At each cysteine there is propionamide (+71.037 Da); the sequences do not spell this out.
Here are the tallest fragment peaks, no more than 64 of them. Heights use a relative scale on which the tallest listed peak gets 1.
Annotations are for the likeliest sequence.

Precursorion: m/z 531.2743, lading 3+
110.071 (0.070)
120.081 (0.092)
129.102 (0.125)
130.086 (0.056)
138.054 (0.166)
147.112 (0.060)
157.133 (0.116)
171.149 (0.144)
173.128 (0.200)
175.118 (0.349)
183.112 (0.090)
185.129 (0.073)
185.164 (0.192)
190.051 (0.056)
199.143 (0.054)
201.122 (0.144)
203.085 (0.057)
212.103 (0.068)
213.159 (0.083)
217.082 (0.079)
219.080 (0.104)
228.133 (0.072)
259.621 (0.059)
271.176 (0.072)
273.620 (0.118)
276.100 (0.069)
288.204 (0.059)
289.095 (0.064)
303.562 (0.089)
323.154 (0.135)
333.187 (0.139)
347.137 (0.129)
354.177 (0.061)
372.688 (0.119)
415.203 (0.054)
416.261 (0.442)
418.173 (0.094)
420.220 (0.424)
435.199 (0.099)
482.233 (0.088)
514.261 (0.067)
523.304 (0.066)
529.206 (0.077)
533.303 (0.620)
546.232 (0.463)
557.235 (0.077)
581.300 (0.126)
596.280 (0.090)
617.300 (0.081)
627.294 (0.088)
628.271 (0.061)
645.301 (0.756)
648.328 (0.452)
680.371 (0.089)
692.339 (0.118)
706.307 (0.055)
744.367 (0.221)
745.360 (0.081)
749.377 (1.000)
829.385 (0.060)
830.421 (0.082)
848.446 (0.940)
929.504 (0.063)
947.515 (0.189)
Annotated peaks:
int(VV-CO)	171.149
int(VT-CO)	173.128
y1	175.118
int(VT-H2O)	183.112
int(VV)	199.143
int(VT)	201.122
b3-CH4SO	212.103
int(TD)	217.082
b2	219.080
int(QV)	228.133
b3	276.100
y3	333.187
b4	347.137
b5-CH4SO	354.177
b5	418.173
y4	420.220
b6-CH4SO	482.233
b6-NH3	529.206
y5	533.303
b6	546.232
b7-CH4SO	581.300
b7-H2O	627.294
b7-NH3	628.271
b7	645.301
y6	648.328
b8-CH4SO	680.371
b8	744.367
y7	749.377
y8	848.446
y9-H2O	929.504
y9	947.515
Matches:
1. AM[+15.9949]GAAQVVVTDLSASR [firm]
PTMs: oxidation on M2; Chemical formula: C65H114N20O24S; Theoretical neutral mass: 1590.8036 Da; Precursor mass error: -1.6 ppm; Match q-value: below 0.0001; Organism: Bos taurus; Observed mass: 1590.801 Da

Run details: The biological source of the sample is Bos taurus. Experimental condition: strain: German Holstein; material: kidney cortex and medulla; medium: total mixed ration, 15% crude protein. Proteolysis: trypsin. Measurements were performed with Q Exactive HF as the instrument.